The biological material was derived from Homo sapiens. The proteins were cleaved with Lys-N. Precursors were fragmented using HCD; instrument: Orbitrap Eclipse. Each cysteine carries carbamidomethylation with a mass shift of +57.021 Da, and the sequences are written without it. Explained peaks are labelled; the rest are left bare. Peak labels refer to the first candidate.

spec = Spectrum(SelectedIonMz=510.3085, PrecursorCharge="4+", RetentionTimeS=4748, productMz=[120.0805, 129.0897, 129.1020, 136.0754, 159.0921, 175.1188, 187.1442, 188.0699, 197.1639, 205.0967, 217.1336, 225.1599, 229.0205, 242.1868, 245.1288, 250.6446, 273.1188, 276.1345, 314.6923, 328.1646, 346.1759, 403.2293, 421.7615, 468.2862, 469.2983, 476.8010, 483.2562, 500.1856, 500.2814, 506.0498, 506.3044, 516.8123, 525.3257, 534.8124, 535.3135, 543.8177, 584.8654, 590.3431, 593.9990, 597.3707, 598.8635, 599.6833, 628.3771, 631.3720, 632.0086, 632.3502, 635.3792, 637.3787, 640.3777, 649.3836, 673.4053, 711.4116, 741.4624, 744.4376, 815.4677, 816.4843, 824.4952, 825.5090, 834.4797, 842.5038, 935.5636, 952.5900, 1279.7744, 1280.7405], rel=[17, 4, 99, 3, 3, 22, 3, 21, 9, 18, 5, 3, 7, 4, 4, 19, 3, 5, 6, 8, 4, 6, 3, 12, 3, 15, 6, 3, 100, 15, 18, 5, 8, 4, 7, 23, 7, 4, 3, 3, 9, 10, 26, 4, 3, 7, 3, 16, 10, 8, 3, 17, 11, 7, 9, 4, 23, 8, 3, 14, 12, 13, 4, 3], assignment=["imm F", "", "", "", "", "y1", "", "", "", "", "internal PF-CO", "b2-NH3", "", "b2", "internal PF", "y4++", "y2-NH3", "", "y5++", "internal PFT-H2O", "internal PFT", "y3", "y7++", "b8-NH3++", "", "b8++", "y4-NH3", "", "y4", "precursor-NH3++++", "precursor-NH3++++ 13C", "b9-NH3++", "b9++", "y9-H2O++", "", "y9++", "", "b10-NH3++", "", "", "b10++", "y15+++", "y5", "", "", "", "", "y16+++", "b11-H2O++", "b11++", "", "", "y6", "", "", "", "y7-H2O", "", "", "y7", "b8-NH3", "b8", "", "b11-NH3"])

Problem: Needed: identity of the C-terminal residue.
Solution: Arginine, i.e. R.

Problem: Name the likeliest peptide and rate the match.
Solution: KINIRVLDPFTIKPLDR
Conf.: 0.99
Lower-ranked matches: none in contention

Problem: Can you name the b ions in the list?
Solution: b2, b8, b9, b10 and b11.

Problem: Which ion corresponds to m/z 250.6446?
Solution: At m/z 250.6446 the ion is y4++, which denotes the last 4 residues (PLDR), charge 2+.

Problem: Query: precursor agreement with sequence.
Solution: That is an error of -2.4 ppm, since the calculated m/z is 510.3097.

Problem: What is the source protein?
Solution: Transketolase (TKT, P29401), residues 526 to 542.